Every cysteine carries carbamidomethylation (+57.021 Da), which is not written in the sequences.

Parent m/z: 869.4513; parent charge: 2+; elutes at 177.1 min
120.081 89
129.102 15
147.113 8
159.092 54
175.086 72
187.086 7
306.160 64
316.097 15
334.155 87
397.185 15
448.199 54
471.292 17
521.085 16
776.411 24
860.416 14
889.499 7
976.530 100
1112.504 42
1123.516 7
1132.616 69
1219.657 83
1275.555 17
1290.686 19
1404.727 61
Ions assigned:
mz,ion
147.113,y(1) +K
776.411,y(8)
889.499,y(9) +I
976.530,y(10) +S
1132.616,y(12) +GV
1219.657,y(13) +S
1290.686,y(14) +A
1404.727,y(15) +N
334.155,b(2) +FW
448.199,b(3) +N
129.102,y(1)-H2O
306.160,a(2)
120.081,Imm-F
159.092,Imm-W
Possible sequences:
1. FWNASGVSIDASLSGVK [strong, 90%]
Theoretical neutral mass: 1736.8733 Da
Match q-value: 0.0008
Order not fixed by the main ion series: F1-W2, G6-V7, D10-V16

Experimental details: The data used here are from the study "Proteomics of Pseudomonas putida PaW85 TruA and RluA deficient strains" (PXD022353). The sample derives from Pseudomonas putida KT2440. Experimental condition: strain: PaW85 (KT2440 isogenic); material: whole cells; genotype: rluA deletion; medium: M9 glucose + casamino acids; time: mid-log phase. Digestion: trypsin. Recorded on LTQ Orbitrap XL.